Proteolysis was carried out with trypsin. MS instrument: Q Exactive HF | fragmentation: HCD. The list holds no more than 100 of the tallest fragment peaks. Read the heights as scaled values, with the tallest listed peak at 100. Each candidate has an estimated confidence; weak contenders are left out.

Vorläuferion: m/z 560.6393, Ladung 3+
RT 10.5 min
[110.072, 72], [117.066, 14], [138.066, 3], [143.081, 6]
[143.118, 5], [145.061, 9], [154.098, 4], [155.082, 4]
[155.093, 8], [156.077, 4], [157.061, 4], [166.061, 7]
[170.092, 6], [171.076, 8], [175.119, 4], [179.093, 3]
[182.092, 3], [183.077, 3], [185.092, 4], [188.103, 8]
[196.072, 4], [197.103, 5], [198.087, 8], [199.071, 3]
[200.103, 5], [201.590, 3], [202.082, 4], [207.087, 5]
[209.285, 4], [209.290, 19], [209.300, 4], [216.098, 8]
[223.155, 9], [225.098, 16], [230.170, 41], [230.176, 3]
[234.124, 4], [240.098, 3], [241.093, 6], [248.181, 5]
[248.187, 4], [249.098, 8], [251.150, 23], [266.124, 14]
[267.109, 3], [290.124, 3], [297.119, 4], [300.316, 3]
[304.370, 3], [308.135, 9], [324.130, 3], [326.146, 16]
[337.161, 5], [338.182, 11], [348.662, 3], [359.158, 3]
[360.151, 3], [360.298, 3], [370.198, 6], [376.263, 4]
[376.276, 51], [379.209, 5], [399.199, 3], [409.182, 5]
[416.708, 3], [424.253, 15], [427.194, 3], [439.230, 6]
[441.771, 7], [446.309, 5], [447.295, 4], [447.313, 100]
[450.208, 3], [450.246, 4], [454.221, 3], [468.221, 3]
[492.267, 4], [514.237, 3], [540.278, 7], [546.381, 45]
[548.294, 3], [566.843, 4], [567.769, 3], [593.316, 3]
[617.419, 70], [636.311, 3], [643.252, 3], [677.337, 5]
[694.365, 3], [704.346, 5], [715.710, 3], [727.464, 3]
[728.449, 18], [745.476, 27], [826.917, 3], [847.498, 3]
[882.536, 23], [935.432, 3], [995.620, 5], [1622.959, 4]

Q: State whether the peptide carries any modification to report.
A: Yes. Modification list: a TMT 6/10/11-plex tag on K14.

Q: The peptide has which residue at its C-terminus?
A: Lysine [K].

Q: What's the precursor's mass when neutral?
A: Computed: 1678.896 Da. Method: (m/z − 1.00728) × 3.

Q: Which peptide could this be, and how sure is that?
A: GSNTTSHLHQAVAK[+229.1629] [99%]

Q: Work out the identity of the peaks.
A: 110.072: imm. H | 117.066: a2 | 145.061: b2 | 188.103: int NT-CO | 197.103: int SH-CO | 198.087: int NT-H2O | 200.103: int QA | 202.082: int SN | 207.087: int SH-H2O | 216.098: int NT | 223.155: int HL-CO | 225.098: int SH | 230.170: whole tag | 241.093: b3-H2O | 251.150: int HL | 266.124: int HQ | 308.135: int TSH-H2O | 326.146: int TSH | 337.161: int HQA | 338.182: int SHL | 360.151: b4 | 376.276: y1 | 379.209: int LHQ | 427.194: int TTSH | 439.230: int TSHL | 441.771: y6++ | 447.313: y2 | 450.246: int LHQA | 468.221: b9++ | 546.381: y3 | 566.843: y8++ | 567.769: b11++ | 617.419: y4 | 728.449: y5-NH3 | 745.476: y5 | 882.536: y6 | 935.432: b9 | 995.620: y7

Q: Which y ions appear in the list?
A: y1, y2, y3, y4, y5, y6, y7 and y8.

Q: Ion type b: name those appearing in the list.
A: b2, b4, b9 and b11.

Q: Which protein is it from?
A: Cytochrome b-c1 complex subunit 2, mitochondrial (UQCRC2, P22695), residues 302 to 315.